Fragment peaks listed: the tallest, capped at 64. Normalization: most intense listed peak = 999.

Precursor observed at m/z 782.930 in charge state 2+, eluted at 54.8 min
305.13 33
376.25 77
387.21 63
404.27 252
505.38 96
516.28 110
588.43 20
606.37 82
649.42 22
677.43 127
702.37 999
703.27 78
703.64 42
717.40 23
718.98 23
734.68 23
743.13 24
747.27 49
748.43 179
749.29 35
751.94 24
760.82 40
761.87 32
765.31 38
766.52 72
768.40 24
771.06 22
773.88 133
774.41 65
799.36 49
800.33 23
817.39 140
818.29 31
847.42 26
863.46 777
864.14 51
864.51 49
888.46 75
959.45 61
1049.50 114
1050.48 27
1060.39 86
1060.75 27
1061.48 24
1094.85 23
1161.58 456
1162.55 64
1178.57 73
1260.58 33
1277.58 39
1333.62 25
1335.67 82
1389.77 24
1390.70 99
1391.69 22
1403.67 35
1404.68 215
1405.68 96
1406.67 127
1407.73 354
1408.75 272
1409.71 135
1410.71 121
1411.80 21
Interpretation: [TMTpro]-VTTAAN[Deamidated]GEEVLR
Est. probability: 0.99
Intensity explained: 66% | Bonds covered: 10 of 11 | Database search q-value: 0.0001 | Protein: DNA-binding response regulator, LuxR family (KY5_4856, A0A291QEG1) | Protein positions: 30-41 | Order not fixed by the main ion series: G7-E8
Annotated peaks: 376.25 [a_1]; 387.21 [y_3]; 404.27 [b_1]; 505.38 [b_2]; 516.28 [y_4]; 588.43 [b_3-H2O]; 606.37 [b_3]; 649.42 [a_4]; 677.43 [b_4]; 702.37 [y_6]; 703.27 [y_6 iso1]; 748.43 [b_5]; 749.29 [b_5 iso1]; 773.88 [p-H2O 2+]; 799.36 [y_7-H2O]; 817.39 [y_7]; 818.29 [y_7 iso1]; 863.46 [b_6]; 888.46 [y_8]; 959.45 [y_9]; 1049.50 [b_8]; 1050.48 [b_8 iso1]; 1060.39 [y_10]; 1161.58 [y_11]; 1162.55 [y_11 iso1]; 1178.57 [b_9]; 1260.58 [b_10-NH3]; 1277.58 [b_10]; 1390.70 [b_11]; 1391.69 [b_11 iso1]

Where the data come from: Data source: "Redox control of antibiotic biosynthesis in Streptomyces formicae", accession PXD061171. The sample derives from Streptomyces formicae. Sample details: material: whole-cell biomass; medium: SFM agar; time: 5 days growth. Digest: trypsin. MS2 spectra: CID, acquired on Orbitrap Eclipse. MS2 resolution: low (0.5 m/z tolerance).